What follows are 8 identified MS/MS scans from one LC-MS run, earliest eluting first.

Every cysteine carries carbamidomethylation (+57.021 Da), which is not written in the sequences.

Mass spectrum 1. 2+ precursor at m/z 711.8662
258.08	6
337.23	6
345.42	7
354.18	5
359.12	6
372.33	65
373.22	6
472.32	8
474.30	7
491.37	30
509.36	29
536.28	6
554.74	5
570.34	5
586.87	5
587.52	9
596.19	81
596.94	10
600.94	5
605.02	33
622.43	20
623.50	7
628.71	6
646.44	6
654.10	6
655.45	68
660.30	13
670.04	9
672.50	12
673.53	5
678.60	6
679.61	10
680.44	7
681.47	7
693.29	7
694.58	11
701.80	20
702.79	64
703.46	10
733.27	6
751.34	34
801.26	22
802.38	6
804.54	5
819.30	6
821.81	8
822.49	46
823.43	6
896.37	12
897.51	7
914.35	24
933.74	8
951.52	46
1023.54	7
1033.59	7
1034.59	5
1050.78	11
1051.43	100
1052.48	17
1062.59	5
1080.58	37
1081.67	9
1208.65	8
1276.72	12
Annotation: 1051.43 -> b9 | 655.45 -> y11^2 | 372.33 -> y3 | 702.79 -> precursor-H2O^2 | 822.49 -> y7 | 951.52 -> y8 | 1080.58 -> y9 | 751.34 -> y6 | 605.02 -> y10^2 | 491.37 -> y4-H2O | 509.36 -> y4 | 914.35 -> b8 | 801.26 -> b7 | 622.43 -> y5 | 1052.48 -> b9 iso1 | 896.37 -> b8-H2O | 672.50 -> b6 | 1276.72 -> b11 | 1081.67 -> y9 iso1 | 472.32 -> b4 | 1208.65 -> y10 | 1023.54 -> a9 | 1033.59 -> b9-H2O | 623.50 -> y5 iso1 | 802.38 -> b7 iso1 | 823.43 -> y7 iso1 | 373.22 -> y3 iso1 | 673.53 -> b6 iso1 | 1062.59 -> y9-H2O | 354.18 -> y3-H2O | 804.54 -> y7-H2O
Top candidate: ITQEEAEIHPQK - 99%
Modified residues: none
Formula: C61H99N17O22
Theoretical neutral mass: 1421.7151 Da
Mass error: +2.0 ppm
Share of listed intensity explained: 70%
Protein match: Serine/threonine phosphatase stp (stp_2, A0A1F2PIK3)
Protein positions: 149-160

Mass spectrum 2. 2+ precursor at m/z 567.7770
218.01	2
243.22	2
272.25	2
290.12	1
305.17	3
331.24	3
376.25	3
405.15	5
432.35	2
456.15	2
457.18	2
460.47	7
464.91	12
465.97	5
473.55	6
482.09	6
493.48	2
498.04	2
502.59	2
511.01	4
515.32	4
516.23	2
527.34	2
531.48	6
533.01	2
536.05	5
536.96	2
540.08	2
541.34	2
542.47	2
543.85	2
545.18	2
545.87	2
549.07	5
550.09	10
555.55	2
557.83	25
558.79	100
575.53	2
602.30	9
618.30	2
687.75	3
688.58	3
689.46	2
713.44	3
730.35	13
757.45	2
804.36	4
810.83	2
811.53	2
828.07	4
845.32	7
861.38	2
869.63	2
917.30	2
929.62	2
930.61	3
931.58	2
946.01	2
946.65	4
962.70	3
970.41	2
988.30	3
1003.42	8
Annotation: 558.79 -> precursor-H2O^2 | 730.35 -> y7 | 464.91 -> y9-H2O^2 | 602.30 -> y6 | 1003.42 -> y10 | 845.32 -> y8 | 531.48 -> y5 | 405.15 -> b4 | 946.65 -> y9 | 515.32 -> b5-H2O | 804.36 -> b8 | 988.30 -> b10 | 331.24 -> y3 | 713.44 -> y7-NH3 | 970.41 -> b10-H2O | 917.30 -> b9 | 218.01 -> y2
Top candidate: MGTDQAAELAK - 99%
Modified residues: none
Formula: C46H79N13O18S
Theoretical neutral mass: 1133.5387 Da
Mass error: +0.7 ppm
Share of listed intensity explained: 55%
Protein match: Heme-binding protein (ACWI_00910, A0A1F2PMK8)
Protein positions: 69-79

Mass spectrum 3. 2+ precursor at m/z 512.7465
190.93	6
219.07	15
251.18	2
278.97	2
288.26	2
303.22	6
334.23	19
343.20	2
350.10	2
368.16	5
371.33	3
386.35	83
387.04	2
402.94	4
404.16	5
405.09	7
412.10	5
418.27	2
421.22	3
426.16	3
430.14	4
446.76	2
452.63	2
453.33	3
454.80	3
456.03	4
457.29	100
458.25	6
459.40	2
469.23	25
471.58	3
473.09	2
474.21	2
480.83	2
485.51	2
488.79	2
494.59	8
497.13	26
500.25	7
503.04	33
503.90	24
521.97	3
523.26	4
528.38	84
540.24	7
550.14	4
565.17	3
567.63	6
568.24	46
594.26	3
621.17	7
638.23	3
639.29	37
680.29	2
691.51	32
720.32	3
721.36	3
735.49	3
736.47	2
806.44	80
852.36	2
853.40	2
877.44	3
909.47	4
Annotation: 457.29 -> y4 | 528.38 -> y5 | 386.35 -> y3 | 806.44 -> y7 | 568.24 -> b5 | 639.29 -> b6 | 691.51 -> y6 | 497.13 -> b4 | 469.23 -> a4 | 334.23 -> b3 | 219.07 -> b2 | 458.25 -> y4 iso1 | 877.44 -> y8
Top candidate: FADYAAPNR - 99%
Modified residues: none
Formula: C46H65N13O14
Theoretical neutral mass: 1023.4774 Da
Mass error: +1.0 ppm
Share of listed intensity explained: 71%
Protein match: D-methionine-binding lipoprotein MetQ (metQ, A0A136WEB0)
Protein positions: 78-86

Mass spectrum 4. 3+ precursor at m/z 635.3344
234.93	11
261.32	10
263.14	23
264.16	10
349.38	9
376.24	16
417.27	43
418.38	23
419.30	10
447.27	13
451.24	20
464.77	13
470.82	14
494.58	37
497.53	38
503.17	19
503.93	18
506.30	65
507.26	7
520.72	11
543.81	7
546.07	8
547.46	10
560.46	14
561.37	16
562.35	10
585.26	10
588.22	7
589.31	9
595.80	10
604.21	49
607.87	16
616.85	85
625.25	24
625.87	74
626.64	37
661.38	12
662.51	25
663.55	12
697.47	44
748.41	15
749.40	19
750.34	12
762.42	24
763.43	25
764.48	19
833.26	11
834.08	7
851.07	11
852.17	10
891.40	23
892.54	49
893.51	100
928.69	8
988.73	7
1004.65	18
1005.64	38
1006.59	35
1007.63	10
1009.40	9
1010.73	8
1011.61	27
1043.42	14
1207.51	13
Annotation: 893.51 -> y8 | 506.30 -> b9^2 | 604.21 -> y11^2 or b11^2 | 697.47 -> y6 or b6 | 497.53 -> b9-H2O^2 or b4 | 1011.61 -> b9 | 470.82 -> b8^2 | 447.27 -> y8^2 | 547.46 -> y10^2 | 349.38 -> b6^2 or y6^2 | 546.07 -> b10-H2O^2
Top candidate: REPNLSNEAPVPVEQPK - 90%
Modified residues: none
Formula: C82H134N24O28
Theoretical neutral mass: 1902.9799 Da
Mass error: +0.8 ppm
Share of listed intensity explained: 27%
Protein match: Preprotein translocase subunit YajC (CLNEO_12630, A0A136WFF7)
Protein positions: 124-140

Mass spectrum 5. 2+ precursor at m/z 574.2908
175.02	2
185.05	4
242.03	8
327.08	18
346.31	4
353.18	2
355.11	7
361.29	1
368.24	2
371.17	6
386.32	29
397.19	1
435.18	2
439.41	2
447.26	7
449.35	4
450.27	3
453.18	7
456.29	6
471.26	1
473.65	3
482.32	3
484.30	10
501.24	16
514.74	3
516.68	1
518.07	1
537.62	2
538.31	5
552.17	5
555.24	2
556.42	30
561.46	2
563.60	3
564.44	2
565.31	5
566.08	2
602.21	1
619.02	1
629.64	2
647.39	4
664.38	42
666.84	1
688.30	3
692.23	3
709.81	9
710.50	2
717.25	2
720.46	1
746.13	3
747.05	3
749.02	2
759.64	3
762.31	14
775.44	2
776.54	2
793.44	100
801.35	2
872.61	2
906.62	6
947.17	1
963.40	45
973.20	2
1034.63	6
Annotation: 793.44 -> y6 | 963.40 -> y8 | 664.38 -> y5 | 386.32 -> y3 | 327.08 -> a4 | 501.24 -> y4 | 762.31 -> b7 | 484.30 -> b5 | 242.03 -> b3 | 355.11 -> b4 | 906.62 -> y7 | 456.29 -> a5 | 1034.63 -> y9 | 565.31 -> precursor-H2O^2 | 185.05 -> b2 | 482.32 -> y8^2 | 775.44 -> y6-H2O | 368.24 -> y3-H2O
Top candidate: IAGIEYDPNR - 99%
Modified residues: none
Formula: C50H78N14O17
Theoretical neutral mass: 1146.5669 Da
Mass error: +0.1 ppm
Share of listed intensity explained: 68%
Protein match: Large ribosomal subunit protein uL2 (rplB, A0A1F2PKA0)
Protein positions: 78-87

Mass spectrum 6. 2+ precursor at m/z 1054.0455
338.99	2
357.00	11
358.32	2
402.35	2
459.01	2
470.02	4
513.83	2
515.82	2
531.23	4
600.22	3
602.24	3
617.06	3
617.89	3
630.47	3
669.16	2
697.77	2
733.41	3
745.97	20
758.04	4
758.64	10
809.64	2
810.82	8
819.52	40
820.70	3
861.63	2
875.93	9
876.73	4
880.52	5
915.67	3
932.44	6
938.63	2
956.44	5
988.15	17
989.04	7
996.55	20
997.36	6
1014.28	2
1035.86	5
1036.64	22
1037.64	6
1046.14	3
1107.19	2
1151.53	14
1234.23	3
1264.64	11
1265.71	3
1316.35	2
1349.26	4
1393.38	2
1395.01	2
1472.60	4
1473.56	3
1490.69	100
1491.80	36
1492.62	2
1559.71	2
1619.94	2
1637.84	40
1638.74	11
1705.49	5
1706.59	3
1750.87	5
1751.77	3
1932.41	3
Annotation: 1490.69 -> y12 | 1637.84 -> y13 | 819.52 -> y13^2 | 1491.80 -> y12 iso1 | 1036.64 -> y8 | 745.97 -> y12^2 | 996.55 -> y16^2 | 1151.53 -> y9 | 1638.74 -> y13 iso1 | 357.00 -> b3 | 1264.64 -> y10 | 758.64 -> y6 | 875.93 -> y14^2 | 1037.64 -> y8 iso1 | 932.44 -> y15^2 | 1750.87 -> y14 | 956.44 -> b8 | 1472.60 -> y12-H2O | 531.23 -> y4 | 600.22 -> b5-NH3 | 1751.77 -> y14 iso1 | 1265.71 -> y10 iso1 | 630.47 -> y5 | 1473.56 -> y12-H2O iso1 | 402.35 -> y3 | 1559.71 -> b13-NH3
Top candidate: DQLIFPEIDYDKVEQVR - 99%
Modified residues: none
Formula: C95H147N23O31
Theoretical neutral mass: 2106.0633 Da
Mass error: +6.2 ppm
Share of listed intensity explained: 75%
Protein match: Large ribosomal subunit protein uL5 (rplE, A0A1F2PKA6)
Protein positions: 134-150

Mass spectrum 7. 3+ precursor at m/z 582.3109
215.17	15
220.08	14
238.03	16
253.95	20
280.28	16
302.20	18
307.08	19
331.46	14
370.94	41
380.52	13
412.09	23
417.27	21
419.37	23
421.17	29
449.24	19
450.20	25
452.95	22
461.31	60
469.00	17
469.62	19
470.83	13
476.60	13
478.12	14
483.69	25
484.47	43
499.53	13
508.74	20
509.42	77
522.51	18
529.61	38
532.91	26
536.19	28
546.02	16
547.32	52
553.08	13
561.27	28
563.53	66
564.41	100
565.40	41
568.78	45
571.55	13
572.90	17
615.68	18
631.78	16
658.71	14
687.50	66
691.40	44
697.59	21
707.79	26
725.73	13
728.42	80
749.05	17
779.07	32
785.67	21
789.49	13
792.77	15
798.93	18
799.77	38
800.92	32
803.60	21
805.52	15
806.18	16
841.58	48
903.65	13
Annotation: 728.42 -> b7 | 509.42 -> y9^2 | 841.58 -> b8 | 691.40 -> y6 | 484.47 -> b5 | 799.77 -> b15^2 | 452.95 -> y8^2 | 805.52 -> y7
Top candidate: AADIIMILVNDETQAK - 90%
Modified residues: none
Formula: C75H129N19O26S
Theoretical neutral mass: 1743.9077 Da
Mass error: +1.8 ppm
Share of listed intensity explained: 21%
Protein match: Ketol-acid reductoisomerase (NADP(+)) (ilvC, A0A136WBH6)
Protein positions: 73-88

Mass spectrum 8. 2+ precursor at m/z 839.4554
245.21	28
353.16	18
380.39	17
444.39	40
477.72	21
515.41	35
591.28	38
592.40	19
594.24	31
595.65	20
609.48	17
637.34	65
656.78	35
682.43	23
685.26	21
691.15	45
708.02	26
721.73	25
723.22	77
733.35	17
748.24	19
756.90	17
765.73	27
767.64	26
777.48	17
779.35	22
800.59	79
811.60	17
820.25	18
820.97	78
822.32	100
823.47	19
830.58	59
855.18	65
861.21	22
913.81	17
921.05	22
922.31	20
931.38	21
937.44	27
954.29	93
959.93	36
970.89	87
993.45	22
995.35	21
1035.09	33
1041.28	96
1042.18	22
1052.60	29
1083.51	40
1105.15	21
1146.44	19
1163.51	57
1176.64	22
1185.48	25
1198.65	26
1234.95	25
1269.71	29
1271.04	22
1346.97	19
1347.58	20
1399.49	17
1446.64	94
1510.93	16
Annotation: 1446.64 -> b14 | 970.89 -> y10 | 800.59 -> y8 | 637.34 -> b5 | 830.58 -> precursor-H2O^2 | 1163.51 -> b11 | 444.39 -> y4 | 515.41 -> y5 | 1269.71 -> y13 | 245.21 -> b2-NH3 | 993.45 -> b9 | 685.26 -> y7 | 1347.58 -> b13 | 748.24 -> b7-NH3 | 913.81 -> y9 | 609.48 -> a5
Top candidate: FNFDIAGLDGIALVGR - 99%
Modified residues: none
Formula: C77H120N20O22
Theoretical neutral mass: 1676.8886 Da
Mass error: +4.6 ppm
Share of listed intensity explained: 31%
Protein match: D-lactate dehydrogenase (ldhA, A0A136WBX3)
Protein positions: 130-145

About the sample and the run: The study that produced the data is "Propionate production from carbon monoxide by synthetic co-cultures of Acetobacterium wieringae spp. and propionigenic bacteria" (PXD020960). Species in the dataset: Acetobacterium wieringae and Anaerotignum neopropionicum DSM 3847. The study asks how a synthetic co-culture of the carboxydotrophic acetogen Acetobacterium wieringae strain JM and the propionigenic Anaerotignum neopropionicum converts carbon monoxide into propionate. Co-cultures grown on CO with acetate were sampled for proteomics at the acetogenic phase (day 4) and at later propionigenic phases (days 11 and 15); gel lanes were cut into slices and measured separately. Cell pellets lysed in SDS buffer with sonication; 60 µg protein run shortly on SDS-PAGE, lane cut into four slices, reduced, alkylated, in-gel trypsin digested, C18 cleanup; nanoLC C18 reversed phase, LTQ-Orbitrap XL positive mode, data-dependent CID MS/MS, label-free quantitation. Recorded for this sample: strain: Acetobacterium wieringae strain JM + Anaerotignum neopropionicum DSM 3847; material: cell pellet; treatment: carbon monoxide with 20 mM acetate; medium: basal medium with 1 mM formate, 0.1 g/L yeast extract, 20 mM acetate, CO/N2/CO2 (50:30:20) headspace; time: day 15; extract: SDS lysate, in-gel trypsin digest; fraction: gel slice 3. Digestion enzyme: trypsin. Acquired with CID fragmentation. The fragment scans are low resolution (about ±0.5 m/z).